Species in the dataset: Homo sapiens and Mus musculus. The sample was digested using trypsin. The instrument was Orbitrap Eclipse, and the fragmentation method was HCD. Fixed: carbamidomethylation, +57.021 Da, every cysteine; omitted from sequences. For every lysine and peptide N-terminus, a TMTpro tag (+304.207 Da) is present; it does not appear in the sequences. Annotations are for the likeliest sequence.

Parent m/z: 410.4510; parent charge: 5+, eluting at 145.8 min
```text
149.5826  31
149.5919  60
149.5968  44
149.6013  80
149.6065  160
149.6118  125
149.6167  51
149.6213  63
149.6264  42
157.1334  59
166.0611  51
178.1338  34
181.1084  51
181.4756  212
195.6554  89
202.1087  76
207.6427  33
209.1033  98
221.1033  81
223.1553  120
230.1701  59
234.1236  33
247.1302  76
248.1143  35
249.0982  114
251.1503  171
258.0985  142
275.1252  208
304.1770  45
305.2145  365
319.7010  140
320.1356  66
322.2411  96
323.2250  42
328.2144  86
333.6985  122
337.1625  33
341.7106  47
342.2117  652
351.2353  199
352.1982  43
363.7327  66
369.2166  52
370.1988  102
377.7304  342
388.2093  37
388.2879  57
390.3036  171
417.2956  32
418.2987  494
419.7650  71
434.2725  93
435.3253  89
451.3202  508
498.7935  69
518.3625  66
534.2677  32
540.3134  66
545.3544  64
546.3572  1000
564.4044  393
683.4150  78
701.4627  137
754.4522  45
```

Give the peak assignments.
451.3202 is y1, 564.4044 is y2, 701.4627 is y3, 351.2353 is y3 2+, 419.7650 is y4 2+, 418.2987 is b1, 546.3572 is b2, 683.4150 is b3, 342.2117 is b3 2+, 754.4522 is b4, 377.7304 is b4 2+, 434.2725 is b5 2+, 498.7935 is b6 2+, 333.6985 is b3-NH3 2+, 369.2166 is b4-NH3 2+, 540.3134 is b7-H2O 2+, 390.3036 is a1, 518.3625 is a2, 181.1084 is int. HA-CO, 209.1033 is int. HA, 223.1553 is int. IH-CO, 247.1302 is int. HH-CO, 251.1503 is int. IH, 275.1252 is int. HH, 337.1625 is int. QHA, 352.1982 is int. TIH, 388.2093 is int. IHH, 305.2145 is intact tag

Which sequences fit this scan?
{"IQHALETIHHLK": 0.99}

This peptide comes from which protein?
DmX-like protein 2 (DMXL2, Q8TDJ6, Homo sapiens), residues 305 to 316 (shared; other genes: 1).

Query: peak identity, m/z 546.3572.
For m/z 546.3572, the assignment is b2: the first 2 residues (IQ), charge 1+.

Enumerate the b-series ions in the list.
b1, b2, b3, b4, b5 and b6.